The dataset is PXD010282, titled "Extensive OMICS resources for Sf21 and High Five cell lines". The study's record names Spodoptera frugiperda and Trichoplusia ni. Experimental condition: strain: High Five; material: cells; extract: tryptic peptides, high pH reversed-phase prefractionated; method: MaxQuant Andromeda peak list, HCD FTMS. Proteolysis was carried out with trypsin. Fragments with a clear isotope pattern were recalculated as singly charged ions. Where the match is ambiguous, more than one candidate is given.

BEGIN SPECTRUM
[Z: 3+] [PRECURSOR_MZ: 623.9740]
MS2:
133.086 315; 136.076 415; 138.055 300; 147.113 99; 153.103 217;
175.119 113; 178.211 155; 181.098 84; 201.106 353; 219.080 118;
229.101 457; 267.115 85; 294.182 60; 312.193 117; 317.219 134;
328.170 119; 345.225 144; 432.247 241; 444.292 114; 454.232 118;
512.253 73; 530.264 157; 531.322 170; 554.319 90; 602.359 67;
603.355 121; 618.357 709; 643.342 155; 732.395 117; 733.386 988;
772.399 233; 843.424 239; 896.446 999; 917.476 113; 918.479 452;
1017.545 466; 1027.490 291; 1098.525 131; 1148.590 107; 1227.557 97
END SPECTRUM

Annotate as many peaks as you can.
136.08 [imm(Y)] | 175.12 [y1] | 219.08 [b2] | 294.18 [int PTL-H2O] | 312.19 [int PTL] | 345.23 [y3] | 444.29 [y4] | 512.25 [b5-H2O] | 530.26 [b5] | 531.32 [y5] | 554.32 [int PTLIE] | 618.36 [y6] | 643.34 [b6] | 733.39 [y7] | 772.40 [b7] | 843.42 [b8] | 896.45 [y8] | 1027.49 [y9] | 1098.53 [y10] | 1227.56 [y11]

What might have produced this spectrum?
AM(ox)PTLIEAMYDSSVAVR
Certainty: 0.99

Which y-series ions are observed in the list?
y1, y3, y4, y5, y6, y7, y8, y9, y10 and y11.

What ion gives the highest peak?
At m/z 896.446: y8, corresponding to the last 8 residues (YDSSVAVR), charge 1+.